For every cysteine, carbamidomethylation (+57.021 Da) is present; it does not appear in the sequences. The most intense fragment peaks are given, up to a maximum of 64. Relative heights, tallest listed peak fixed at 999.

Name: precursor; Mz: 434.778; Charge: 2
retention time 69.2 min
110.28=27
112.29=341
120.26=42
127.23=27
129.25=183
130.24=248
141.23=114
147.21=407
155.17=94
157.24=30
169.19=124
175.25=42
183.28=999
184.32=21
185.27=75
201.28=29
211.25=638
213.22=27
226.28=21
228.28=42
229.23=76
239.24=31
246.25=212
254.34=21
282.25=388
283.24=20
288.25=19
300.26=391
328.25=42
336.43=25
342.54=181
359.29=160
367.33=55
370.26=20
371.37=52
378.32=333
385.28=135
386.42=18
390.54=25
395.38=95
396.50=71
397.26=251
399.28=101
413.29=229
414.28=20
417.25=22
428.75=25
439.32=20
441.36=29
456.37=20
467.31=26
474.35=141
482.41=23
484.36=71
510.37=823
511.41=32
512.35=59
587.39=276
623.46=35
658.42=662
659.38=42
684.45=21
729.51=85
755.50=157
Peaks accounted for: 147.21 y1; 246.25 y2; 359.29 y3; 474.35 y4; 587.39 y5; 658.42 y6; 729.51 y7; 211.25 b2; 282.25 b3; 395.38 b4; 510.37 b5; 623.46 b6; 129.25 y1-18; 130.24 y1-17; 228.28 y2-18; 456.37 y4-18; 112.29 a1; 183.28 a2; 254.34 a3; 367.33 a4; 482.41 a5; 511.41 b5 M+1; 659.38 y6 M+1
Proposed sequence: [+26.0157]-LAALDLVK (confidence 85%)
Theoretical neutral mass: 867.5430 Da | Share of listed intensity explained: 65% | Bond coverage: 7 of 7

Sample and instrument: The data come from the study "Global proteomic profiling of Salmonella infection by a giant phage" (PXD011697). The specimen is from Salmonella phage SPN3US. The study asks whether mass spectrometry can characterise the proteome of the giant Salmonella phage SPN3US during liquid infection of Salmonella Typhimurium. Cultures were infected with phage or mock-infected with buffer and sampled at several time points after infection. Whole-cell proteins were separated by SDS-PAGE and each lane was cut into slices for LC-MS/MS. Recorded for this sample: material: cells; medium: M9CA medium with glucose. The protease used was trypsin. Mass spectrometer used: Orbitrap Fusion Lumos. Fragment m/z values are accurate only to about 0.5.